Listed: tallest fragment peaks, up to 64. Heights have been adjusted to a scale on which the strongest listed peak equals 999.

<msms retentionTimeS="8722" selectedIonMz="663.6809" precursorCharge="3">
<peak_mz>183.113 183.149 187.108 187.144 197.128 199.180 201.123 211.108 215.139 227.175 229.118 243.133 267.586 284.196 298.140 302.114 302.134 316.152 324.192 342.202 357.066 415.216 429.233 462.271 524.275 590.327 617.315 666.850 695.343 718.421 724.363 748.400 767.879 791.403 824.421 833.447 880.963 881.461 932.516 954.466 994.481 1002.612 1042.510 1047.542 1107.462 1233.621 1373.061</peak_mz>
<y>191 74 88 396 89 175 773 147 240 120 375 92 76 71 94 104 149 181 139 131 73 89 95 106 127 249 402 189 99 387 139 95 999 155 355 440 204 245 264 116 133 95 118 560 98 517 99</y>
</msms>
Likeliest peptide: EVLLSDVWDVDKSINTR (99%)
Modified residues: none; Formula: C87H141N23O30; Monoisotopic mass: 1988.0215 Da; Precursor mass error: -0.3 ppm; Share of listed intensity explained: 75%; Protein's organism: Chlorobaculum tepidum; Precursor neutral mass: 1988.021 Da; Residues whose order the peaks leave open: E1-V2, S13-R17
Ion assignments: 590.327 is y_5 | 718.421 is y_6 | 833.447 is y_7 | 932.516 is y_8 | 1047.542 is y_9 | 524.275 is y_9^2 | 1233.621 is y_10 | 617.315 is y_10^2 | 666.850 is y_11^2 | 724.363 is y_12^2 | 767.879 is y_13^2 | 824.421 is y_14^2 | 880.963 is y_15^2 | 229.118 is b_2 | 342.202 is b_3 | 211.108 is b_2-18 | 324.192 is b_3-18 | 201.123 is a_2 | 199.180 is internal LL-28 | 227.175 is internal LL | 298.140 is internal LSD-18 | 302.114 is internal WD | 302.134 is internal SDV | 316.152 is internal LSD | 415.216 is internal LSDV | 429.233 is internal LLSD | 881.461 is y_15^2 13C

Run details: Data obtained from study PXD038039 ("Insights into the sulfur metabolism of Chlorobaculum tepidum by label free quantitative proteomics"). Source species: Chlorobaculum tepidum TLS. Sample details: material: whole cell lysate; time: 40 hours post incubation. Cleavage enzyme: trypsin. For these spectra the fragmentation method was HCD.